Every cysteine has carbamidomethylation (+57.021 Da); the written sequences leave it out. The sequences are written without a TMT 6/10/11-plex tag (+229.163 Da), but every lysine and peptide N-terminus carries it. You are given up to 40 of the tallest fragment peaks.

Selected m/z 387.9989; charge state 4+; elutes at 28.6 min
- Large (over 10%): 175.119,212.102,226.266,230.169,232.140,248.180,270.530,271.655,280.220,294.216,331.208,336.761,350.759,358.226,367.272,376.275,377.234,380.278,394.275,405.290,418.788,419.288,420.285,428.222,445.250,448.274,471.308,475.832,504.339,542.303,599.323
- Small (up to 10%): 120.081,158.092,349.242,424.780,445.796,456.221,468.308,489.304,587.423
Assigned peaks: y1-NH3 (158.092); y1 (175.119); internal PN (212.102); intact tag (230.169); y2 (232.140); y5++ (271.655); b1++ (294.216); y3 (331.208); b2++ (350.759); b3++ (419.288); y4-NH3 (428.222); y4 (445.250); b4++ (475.832); b5++ (504.339); y5 (542.303); b1 (587.423); y6 (599.323)
Proposed peptides: {"KLHLGPNVGR": 0.99}
Molecular formula: C64[13C]8H123N19[15N]2O16 | Precursor error: -0.1 ppm | Share of listed intensity explained: 54% | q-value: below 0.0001 | Measured neutral mass: 1547.966 Da | Residues whose order the peaks leave open: none

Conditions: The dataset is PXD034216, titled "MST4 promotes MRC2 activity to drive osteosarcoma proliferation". The sample was taken from Homo sapiens. Recorded for this sample: strain: SaOS-2; material: osteosarcoma cells; tmt mix: MST4 overexpression and empty vector control, three replicates each. Digestion was done with trypsin. MS2 spectra: HCD, acquired on Orbitrap Fusion.